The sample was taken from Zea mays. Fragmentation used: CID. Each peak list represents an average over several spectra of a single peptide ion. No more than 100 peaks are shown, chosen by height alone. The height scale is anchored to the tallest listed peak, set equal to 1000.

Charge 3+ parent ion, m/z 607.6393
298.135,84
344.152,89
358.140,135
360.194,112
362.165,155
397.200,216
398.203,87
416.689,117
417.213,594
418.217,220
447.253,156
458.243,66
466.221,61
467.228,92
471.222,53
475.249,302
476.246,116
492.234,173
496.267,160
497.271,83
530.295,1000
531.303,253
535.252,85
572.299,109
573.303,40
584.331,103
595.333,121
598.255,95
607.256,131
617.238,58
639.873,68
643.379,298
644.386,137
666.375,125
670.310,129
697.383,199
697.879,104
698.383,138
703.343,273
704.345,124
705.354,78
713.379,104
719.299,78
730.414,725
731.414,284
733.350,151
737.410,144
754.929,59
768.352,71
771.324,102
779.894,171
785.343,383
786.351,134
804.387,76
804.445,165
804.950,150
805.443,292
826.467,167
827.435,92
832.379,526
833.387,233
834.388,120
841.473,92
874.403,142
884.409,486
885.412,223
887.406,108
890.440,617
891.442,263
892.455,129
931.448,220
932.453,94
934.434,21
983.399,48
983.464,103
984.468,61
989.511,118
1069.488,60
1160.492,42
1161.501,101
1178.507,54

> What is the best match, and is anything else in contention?
  PTYLPMEVC(+57.02)SILGGQR - 0.99

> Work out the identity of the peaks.
344.152 = b3-H2O, 358.140 = internal PME, 360.194 = y3, 362.165 = b3, 417.213 = y4, 418.217 = y4 M+1, 447.253 = a4, 471.222 = internal LPME, 475.249 = b4, 476.246 = b4 M+1, 530.295 = y5, 531.303 = y5 M+1, 572.299 = b5, 573.303 = b5 M+1, 617.238 = internal PMEVC(+57.02), 643.379 = y6, 644.386 = y6 M+1, 703.343 = b6, 704.345 = b6 M+1, 705.354 = b6 M+2, 713.379 = y7-NH3, 730.414 = y7, 731.414 = y7 M+1, 804.387 = a7, 832.379 = b7, 833.387 = b7 M+1, 834.388 = b7 M+2, 890.440 = y8, 891.442 = y8 M+1, 892.455 = y8 M+2, 931.448 = b8, 932.453 = b8 M+1, 989.511 = y9, 1160.492 = b10-H2O, 1178.507 = b10

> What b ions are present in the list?
b3, b4, b5, b6, b7, b8 and b10.

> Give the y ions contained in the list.
y3, y4, y5, y6, y7, y8 and y9.

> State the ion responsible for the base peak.
m/z 530.295: y5, the last 5 residues (LGGQR), charge 1+.